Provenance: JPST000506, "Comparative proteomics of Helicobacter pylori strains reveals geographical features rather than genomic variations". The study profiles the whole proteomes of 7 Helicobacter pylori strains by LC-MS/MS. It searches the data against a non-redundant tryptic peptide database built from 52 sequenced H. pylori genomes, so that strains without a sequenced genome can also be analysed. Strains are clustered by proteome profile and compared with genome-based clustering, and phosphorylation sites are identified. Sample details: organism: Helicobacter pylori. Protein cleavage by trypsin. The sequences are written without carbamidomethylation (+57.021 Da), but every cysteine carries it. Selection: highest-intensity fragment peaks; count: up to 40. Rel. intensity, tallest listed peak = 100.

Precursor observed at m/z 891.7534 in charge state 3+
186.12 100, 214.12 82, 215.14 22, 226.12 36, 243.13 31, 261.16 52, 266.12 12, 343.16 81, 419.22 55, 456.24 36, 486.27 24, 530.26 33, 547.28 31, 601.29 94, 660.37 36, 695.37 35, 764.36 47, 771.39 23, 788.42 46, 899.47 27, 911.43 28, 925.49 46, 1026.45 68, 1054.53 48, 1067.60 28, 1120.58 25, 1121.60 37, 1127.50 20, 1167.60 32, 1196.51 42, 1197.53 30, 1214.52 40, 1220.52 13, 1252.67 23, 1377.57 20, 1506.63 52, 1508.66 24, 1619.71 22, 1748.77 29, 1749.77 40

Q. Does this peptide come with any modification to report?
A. Modifications to report: none.

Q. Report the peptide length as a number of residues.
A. 22 residues in total.

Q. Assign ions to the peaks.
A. 261.16 = y2 +NK, 419.22 = y4 +GT, 547.28 = y5 +Q, 660.37 = y6 +I, 788.42 = y7 +Q, 925.49 = y8 +H, 1054.53 = y9 +E, 1167.60 = y10 +I, 486.27 = b4, 601.29 = b5 +D, 764.36 = b6 +Y, 911.43 = b7 +F, 1026.45 = b8 +D, 1127.50 = b9 +T, 1214.52 = b10 +S, 1506.63 = b12 +YE, 1619.71 = b13 +I, 1748.77 = b14 +E, 530.26 = y5-NH3, 771.39 = y7-NH3, 1196.51 = b10-H2O, 215.14 = internal LE-CO, 243.13 = internal LE, 266.12 = internal HQ, 1197.53 = b10-H2O+i, 1749.77 = b14+i

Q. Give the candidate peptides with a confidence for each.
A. RSLEDYFDTSYEIEHQIQGTNK
Match confidence: confident, 99%